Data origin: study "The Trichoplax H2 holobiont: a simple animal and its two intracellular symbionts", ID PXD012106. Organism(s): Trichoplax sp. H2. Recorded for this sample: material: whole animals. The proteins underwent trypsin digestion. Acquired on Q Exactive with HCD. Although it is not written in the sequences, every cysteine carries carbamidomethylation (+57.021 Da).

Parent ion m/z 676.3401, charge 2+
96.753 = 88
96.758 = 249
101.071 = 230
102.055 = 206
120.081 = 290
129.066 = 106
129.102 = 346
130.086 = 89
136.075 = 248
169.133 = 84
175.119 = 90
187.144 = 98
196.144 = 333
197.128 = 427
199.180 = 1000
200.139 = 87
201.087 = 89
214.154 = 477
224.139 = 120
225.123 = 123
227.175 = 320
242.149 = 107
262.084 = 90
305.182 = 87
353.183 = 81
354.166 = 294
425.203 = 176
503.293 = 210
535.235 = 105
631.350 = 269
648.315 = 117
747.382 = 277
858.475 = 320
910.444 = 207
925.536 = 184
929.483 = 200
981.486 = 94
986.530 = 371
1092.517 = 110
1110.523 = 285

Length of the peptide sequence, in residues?
12 residues in total.

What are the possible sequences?
QIEAYVIDDASK
Certainty: 0.99
Other contenders: none

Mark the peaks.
{"a2": 214.154, "y1-H2O": 129.102, "b3-NH3": 354.166, "y10": 1110.523, "y7": 747.382, "immonium Y": 136.075, "a1": 101.071, "y8": 910.444, "immonium E": 102.055, "b4-NH3": 425.203, "b2-NH3": 225.123, "b2-H2O": 224.139, "y6": 648.315, "y10-H2O": 1092.517, "b2": 242.149, "y5": 535.235, "y9": 981.486, "y1-NH3": 130.086, "y3": 305.182, "b3-H2O": 353.183}

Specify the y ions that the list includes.
y3, y5, y6, y7, y8, y9 and y10.

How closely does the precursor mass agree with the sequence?
-0.8 ppm, based on a calculated m/z of 676.3406.

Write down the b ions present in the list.
b2.

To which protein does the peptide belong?
Enoyl reductase (ER) domain-containing protein (TRIADDRAFT_60456, B3S895, Trichoplax adhaerens), residues 5 to 16 (shared; other genes: 1).